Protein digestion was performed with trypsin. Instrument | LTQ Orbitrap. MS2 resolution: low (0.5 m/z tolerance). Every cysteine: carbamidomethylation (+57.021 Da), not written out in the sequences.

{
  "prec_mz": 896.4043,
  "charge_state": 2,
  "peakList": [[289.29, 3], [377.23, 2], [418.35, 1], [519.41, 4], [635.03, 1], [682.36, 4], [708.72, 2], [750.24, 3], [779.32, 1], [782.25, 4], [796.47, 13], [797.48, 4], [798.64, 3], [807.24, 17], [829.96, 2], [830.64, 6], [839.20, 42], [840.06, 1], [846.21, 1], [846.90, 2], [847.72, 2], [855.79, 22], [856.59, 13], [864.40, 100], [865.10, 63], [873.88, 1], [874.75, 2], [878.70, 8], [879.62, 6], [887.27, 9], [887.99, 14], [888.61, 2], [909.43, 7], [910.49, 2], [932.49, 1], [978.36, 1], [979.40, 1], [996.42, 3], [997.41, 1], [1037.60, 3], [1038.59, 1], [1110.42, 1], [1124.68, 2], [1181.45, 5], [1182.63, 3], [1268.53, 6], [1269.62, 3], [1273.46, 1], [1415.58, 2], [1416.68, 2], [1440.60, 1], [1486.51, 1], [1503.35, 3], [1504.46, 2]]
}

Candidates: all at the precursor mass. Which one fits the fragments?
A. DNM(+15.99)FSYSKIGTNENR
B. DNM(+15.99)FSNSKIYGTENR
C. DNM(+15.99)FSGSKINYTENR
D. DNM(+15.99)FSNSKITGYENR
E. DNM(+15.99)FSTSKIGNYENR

C fits best.

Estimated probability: 99%
Fragment annotation:
| m/z | ion |
|---|---|
| 839.20 | y14++ |
| 796.47 | y6 |
| 887.27 | parent-H2O++ |
| 909.43 | y7 |
| 1268.53 | y11 |
| 1181.45 | y10 |
| 782.25 | y13++ |
| 682.36 | y5 |
| 797.48 | y6 isotope |
| 1037.60 | y8 |
| 1182.63 | y10 isotope |
| 289.29 | y2 |
| 1269.62 | y11 isotope |
| 996.42 | b9 |
| 1124.68 | y9 |
| 708.72 | y12++ |
| 1415.58 | y12 |
| 910.49 | y7 isotope |
| 829.96 | y14-H2O++ |
| 1416.68 | y12 isotope |
| 1038.59 | y8 isotope |
| 997.41 | b9 isotope |
| 418.35 | y3 |